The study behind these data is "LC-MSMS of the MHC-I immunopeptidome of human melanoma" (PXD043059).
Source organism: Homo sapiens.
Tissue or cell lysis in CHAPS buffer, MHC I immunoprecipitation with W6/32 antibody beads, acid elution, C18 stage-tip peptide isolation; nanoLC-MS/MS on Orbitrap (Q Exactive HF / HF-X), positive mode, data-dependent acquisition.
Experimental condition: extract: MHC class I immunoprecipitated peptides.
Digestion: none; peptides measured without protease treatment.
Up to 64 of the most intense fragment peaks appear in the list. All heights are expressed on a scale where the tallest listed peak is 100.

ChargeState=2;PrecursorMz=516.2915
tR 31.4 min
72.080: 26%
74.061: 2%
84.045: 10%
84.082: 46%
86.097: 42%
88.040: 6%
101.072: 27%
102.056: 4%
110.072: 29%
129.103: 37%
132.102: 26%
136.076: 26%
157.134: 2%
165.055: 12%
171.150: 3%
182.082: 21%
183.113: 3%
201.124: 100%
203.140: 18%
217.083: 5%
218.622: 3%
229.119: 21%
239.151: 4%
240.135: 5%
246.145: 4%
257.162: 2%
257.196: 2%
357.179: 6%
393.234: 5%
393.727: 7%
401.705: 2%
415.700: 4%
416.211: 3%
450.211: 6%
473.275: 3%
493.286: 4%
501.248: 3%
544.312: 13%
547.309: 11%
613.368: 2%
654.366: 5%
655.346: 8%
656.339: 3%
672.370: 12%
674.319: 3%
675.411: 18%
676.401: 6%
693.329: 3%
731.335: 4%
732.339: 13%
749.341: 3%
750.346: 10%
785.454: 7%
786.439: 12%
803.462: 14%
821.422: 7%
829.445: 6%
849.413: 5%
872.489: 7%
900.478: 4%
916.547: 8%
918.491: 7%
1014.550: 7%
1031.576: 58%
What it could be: {"DLQKKSEAL": "99%"}
Mods: none
Chemical formula: C44H78N12O16
Precursor error: +2.5 ppm
Explained intensity: 60%
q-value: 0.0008
From protein: Early endosome antigen 1 (EEA1, Q15075)
Position in protein: 787-795
Order not fixed by the main ion series: S6-E7
What each peak is: immonium E-H2O 84.045, immonium K-NH3 84.082, immonium L/I 86.097, a1 88.040, immonium Q 101.072, immonium E 102.056, y1 132.102, a2 201.124, y2 203.140, b2 229.119, b3 357.179, y7-H2O++ 393.234, y7-NH3++ 393.727, internal-KKSE 473.275, y5 547.309, b5 613.368, y6 675.411, y7-H2O 785.454, y7-NH3 786.439, y7 803.462, b7 829.445, a8 872.489, b8 900.478, y8 916.547, p 1031.576